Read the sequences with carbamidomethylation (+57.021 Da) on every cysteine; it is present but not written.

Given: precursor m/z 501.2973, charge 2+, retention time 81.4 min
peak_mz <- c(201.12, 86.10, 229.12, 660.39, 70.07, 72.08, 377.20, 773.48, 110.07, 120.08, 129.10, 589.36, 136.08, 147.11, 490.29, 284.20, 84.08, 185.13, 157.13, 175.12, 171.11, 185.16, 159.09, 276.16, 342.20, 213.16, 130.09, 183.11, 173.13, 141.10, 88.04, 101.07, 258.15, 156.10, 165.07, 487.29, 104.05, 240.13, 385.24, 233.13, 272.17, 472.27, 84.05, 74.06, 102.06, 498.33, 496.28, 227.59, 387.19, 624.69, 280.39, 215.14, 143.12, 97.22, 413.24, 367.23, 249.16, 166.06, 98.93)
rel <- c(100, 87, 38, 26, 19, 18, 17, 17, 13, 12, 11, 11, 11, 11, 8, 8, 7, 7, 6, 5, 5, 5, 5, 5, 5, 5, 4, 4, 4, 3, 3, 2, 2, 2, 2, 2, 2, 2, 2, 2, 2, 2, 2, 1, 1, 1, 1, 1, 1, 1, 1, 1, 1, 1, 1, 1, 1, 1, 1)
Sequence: DLLAVLTEK, 99%
Modified residues: none | Formula: C45H80N10O15 | Theoretical neutral mass: 1000.5805 Da | Precursor mass error: -0.4 ppm | Matched intensity: 80% | Backbone bonds with an ion: 7 of 8 | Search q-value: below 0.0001 | Source protein: DNA topoisomerase (ATP-hydrolyzing) (MXAN_2485, Q1D9G9) | Organism: Myxococcus xanthus | Neutral mass: 1000.580 Da | Order taken from the database: D1-L2
What each peak is: y1+ = 147.11; y2+ = 276.16; y3+ = 377.20; y4+ = 490.29; y5+ = 589.36; y6+ = 660.39; y7+ = 773.48; b2+ = 229.12; b3+ = 342.20; b4+ = 413.24; y1-H2O+ = 129.10; y1-NH3+ = 130.09; y2-H2O+ = 258.15; y4-H2O+ = 472.27; a1+ = 88.04; a2+ = 201.12; a4+ = 385.24; internal AV-CO = 143.12; internal LA-CO = 157.13; internal AV = 171.11; internal LA = 185.13; internal VL-CO = 185.16; internal VL = 213.16; internal LT = 215.14; internal LAV = 284.20; immonium V = 72.08; immonium T = 74.06; immonium E-H2O = 84.05; immonium K-NH3 = 84.08; immonium L/I = 86.10; immonium E = 102.06

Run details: Taxon: Myxococcus xanthus DK 1622. Cells lysed in 2% SLS at 95 °C, reduced (TCEP), alkylated (iodoacetamide), acetone precipitated, trypsin digested, C18 desalted; nanoLC C18 120 min gradient on Q Exactive Plus, data-dependent MS/MS, label-free quantification (iBAQ). Sample conditions: strain: DK1622 derivative. Enzyme: trypsin.